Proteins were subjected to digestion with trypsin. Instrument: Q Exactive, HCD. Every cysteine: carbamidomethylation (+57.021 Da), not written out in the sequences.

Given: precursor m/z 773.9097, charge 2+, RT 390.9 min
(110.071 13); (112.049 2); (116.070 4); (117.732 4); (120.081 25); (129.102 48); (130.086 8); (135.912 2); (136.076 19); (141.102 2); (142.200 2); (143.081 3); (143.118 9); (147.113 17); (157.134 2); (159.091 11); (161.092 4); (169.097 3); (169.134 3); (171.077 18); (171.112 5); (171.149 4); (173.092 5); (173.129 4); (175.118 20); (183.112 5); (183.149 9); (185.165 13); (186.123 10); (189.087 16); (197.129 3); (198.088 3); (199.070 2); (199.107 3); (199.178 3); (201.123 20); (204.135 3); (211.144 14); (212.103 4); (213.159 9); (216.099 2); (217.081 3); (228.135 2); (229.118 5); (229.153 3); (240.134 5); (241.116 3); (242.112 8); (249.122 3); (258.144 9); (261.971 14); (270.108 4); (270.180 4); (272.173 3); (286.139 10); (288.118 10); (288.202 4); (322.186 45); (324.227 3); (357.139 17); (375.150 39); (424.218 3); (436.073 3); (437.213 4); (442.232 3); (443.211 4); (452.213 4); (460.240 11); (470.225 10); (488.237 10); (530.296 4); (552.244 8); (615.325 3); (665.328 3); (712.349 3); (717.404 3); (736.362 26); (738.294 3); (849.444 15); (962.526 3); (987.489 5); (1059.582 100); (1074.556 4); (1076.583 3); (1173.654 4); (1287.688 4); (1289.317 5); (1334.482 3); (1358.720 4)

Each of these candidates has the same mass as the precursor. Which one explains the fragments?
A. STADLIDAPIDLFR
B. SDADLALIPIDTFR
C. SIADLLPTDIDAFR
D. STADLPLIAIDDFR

(D)
Looking at matched b and y ions, we get 9 for A, 2 for B, 4 for C and 15 for D.

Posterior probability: 99%
Fragment assignments:
  120.08 imm. F
  161.09 a2
  171.08 b2-H2O
  173.09 int(TA)
  175.12 y1
  183.15 int(LP-CO)
  189.09 b2
  201.12 int(DL-CO)
  211.14 int(LP)
  229.12 int(DL)
  242.11 b3-H2O
  270.11 int(TAD-H2O)
  288.12 int(TAD)
  322.19 y2
  324.23 int(LPL)
  357.14 b4-H2O
  375.15 b4
  437.21 y3
  460.24 a5
  470.23 b5-H2O
  488.24 b5
  530.30 y9++
  552.24 y4
  665.33 y5
  736.36 y6
  849.44 y7
  962.53 y8
  1059.58 y9
  1287.69 y11
  1358.72 y12